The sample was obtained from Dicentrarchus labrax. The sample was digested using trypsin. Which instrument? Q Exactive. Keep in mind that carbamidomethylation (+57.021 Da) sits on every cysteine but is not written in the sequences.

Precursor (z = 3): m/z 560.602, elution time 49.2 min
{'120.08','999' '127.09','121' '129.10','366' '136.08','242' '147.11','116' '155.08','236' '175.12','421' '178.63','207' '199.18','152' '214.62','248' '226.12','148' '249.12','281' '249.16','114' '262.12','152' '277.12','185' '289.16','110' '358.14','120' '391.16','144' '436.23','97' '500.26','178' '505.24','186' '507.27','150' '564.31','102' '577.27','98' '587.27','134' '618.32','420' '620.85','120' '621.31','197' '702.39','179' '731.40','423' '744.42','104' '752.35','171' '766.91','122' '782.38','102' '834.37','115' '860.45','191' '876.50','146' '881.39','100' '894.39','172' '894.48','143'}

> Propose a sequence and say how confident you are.
1) RRDLEEEMNAFNR (almost certain, 99%)

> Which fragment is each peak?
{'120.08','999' [F immonium] '127.09','121' [?] '129.10','366' [?] '136.08','242' [?] '147.11','116' [?] '155.08','236' [?] '175.12','421' [y1] '178.63','207' [?] '199.18','152' [?] '214.62','248' [b3²⁺] '226.12','148' [?] '249.12','281' [?] '249.16','114' [?] '262.12','152' [?] '277.12','185' [?] '289.16','110' [y2] '358.14','120' [?] '391.16','144' [?] '436.23','97' [y3] '500.26','178' [?] '505.24','186' [?] '507.27','150' [y4] '564.31','102' [?] '577.27','98' [?] '587.27','134' [b9²⁺] '618.32','420' [?] '620.85','120' [?] '621.31','197' [y5] '702.39','179' [?] '731.40','423' [?] '744.42','104' [?] '752.35','171' [y6] '766.91','122' [?] '782.38','102' [b6-NH3] '834.37','115' [?] '860.45','191' [?] '876.50','146' [?] '881.39','100' [y7] '894.39','172' [?] '894.48','143' [?]}